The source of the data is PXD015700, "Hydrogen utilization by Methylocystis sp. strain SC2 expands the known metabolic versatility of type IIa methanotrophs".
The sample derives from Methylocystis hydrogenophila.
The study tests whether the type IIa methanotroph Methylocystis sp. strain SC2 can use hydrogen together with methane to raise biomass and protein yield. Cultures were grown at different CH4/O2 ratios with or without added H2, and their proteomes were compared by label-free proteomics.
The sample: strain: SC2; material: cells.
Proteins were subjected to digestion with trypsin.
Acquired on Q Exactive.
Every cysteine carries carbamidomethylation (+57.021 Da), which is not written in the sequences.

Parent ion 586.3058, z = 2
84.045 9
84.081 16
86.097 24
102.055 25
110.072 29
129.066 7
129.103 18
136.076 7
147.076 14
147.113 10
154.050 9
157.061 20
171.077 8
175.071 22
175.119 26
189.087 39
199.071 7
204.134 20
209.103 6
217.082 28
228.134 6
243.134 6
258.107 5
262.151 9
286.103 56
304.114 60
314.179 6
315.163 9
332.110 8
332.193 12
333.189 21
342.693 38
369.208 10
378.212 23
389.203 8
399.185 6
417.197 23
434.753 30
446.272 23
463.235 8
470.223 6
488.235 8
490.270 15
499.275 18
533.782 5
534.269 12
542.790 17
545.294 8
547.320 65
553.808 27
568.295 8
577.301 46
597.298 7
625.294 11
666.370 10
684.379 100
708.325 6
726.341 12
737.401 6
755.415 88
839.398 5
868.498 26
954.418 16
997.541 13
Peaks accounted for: {"y1": 175.119, "y2": 262.151, "y3": 333.189, "y4": 446.272, "y5": 547.320, "y6": 684.379, "y6++": 342.693, "y7": 755.415, "y7++": 378.212, "y8": 868.498, "y8++": 434.753, "y9": 997.541, "y9++": 499.275, "y10++": 542.790, "b2": 175.071, "b3": 304.114, "b4": 417.197, "b5": 488.235, "b6": 625.294, "b7": 726.341, "y6-H2O": 666.370, "y7-H2O": 737.401, "y7-H2O++": 369.208, "y9-H2O++": 490.270, "y10-H2O++": 533.782, "b2-H2O": 157.061, "b3-H2O": 286.103, "b4-H2O": 399.185, "b5-H2O": 470.223, "b7-H2O": 708.325, "a2": 147.076, "a4": 389.203, "a6": 597.298, "p-H2O++": 577.301, "int. SE-CO": 189.087, "int. SE-H2O": 199.071, "int. AH": 209.103, "int. SE": 217.082, "int. EL": 243.134, "imm(E-H2O)": 84.045, "imm(L/I)": 86.097, "imm(E)": 102.055, "imm(H)": 110.072}
Sequences that fit:
1. SSELAHTIASR | high, 99%
Chemical formula: C48H82N16O18
Mass error: -1.9 ppm
Observed mass: 1170.597 Da